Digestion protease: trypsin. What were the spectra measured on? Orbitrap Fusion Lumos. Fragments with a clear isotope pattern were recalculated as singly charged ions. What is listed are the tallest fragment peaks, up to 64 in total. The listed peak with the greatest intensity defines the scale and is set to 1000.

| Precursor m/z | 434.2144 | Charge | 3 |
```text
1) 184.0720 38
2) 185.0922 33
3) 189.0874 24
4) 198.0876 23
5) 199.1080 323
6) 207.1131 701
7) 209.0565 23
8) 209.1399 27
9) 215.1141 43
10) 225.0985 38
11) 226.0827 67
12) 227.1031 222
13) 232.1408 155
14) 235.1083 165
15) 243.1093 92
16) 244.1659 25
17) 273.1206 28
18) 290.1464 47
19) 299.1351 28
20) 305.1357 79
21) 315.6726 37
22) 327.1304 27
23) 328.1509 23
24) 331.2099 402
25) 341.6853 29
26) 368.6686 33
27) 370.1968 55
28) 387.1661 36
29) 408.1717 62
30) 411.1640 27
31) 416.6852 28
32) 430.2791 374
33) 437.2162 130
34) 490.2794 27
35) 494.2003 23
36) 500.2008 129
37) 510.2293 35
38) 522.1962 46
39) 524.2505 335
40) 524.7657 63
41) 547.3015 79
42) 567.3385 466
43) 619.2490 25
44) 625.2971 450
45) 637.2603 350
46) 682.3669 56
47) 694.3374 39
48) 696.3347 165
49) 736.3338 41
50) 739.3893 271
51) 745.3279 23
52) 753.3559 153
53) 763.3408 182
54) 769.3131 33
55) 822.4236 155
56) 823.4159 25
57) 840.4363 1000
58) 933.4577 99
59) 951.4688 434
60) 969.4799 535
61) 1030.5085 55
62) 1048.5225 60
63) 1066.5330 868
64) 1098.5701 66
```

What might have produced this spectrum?
#1 YAPETGDHVVGR (0.99)

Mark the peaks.
  199.1080 int. PE-CO
  207.1131 a2
  215.1141 y2-NH3
  227.1031 int. PE
  232.1408 y2
  235.1083 b2
  328.1509 int. PET
  331.2099 y3
  341.6853 y6^2
  370.1968 y7^2
  411.1640 int. TGDH
  430.2791 y4
  500.2008 int. PETGD
  524.7657 y10-H2O^2
  567.3385 y5
  637.2603 int. PETGDH
  682.3669 y6
  739.3893 y7
  822.4236 y8-H2O
  823.4159 y8-NH3
  840.4363 y8
  951.4688 y9-H2O
  969.4799 y9
  1048.5225 y10-H2O
  1066.5330 y10

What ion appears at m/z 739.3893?
The ion y7 accounts for m/z 739.3893: the last 7 residues (GDHVVGR), charge 1+.